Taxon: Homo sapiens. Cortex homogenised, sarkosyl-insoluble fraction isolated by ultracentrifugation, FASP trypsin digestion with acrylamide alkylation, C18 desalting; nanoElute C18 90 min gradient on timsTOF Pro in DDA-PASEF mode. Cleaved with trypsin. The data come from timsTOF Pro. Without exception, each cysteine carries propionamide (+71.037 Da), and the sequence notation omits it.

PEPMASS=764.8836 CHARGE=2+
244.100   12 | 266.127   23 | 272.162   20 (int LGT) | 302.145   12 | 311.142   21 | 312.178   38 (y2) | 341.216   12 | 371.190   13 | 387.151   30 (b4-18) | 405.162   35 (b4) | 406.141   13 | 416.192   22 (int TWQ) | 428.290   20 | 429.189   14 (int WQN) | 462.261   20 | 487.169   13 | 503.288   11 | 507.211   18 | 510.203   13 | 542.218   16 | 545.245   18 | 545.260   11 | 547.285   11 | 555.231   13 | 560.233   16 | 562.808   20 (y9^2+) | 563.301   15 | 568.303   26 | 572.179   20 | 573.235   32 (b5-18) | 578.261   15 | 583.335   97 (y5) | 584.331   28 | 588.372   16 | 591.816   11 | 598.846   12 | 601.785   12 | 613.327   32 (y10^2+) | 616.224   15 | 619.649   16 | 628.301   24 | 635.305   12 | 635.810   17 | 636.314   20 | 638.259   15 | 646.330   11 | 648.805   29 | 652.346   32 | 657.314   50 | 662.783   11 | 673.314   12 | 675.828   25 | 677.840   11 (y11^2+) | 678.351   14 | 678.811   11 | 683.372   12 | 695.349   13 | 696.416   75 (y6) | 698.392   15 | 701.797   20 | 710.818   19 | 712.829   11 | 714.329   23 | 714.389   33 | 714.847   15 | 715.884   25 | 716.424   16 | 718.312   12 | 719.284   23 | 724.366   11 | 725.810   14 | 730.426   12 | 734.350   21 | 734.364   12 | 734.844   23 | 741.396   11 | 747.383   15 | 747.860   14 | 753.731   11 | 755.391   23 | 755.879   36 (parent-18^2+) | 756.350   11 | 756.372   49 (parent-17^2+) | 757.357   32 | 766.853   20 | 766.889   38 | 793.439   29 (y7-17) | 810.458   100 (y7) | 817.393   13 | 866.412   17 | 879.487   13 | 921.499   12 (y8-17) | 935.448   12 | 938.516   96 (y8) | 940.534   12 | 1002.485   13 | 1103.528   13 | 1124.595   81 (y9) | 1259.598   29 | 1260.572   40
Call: SSETWQNLGTLHR
Certainty: 99%
Mods: none
Bond coverage: 8 of 12
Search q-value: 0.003
Precursor neutral mass: 1527.753 Da
Specificity: one end was not made by the enzyme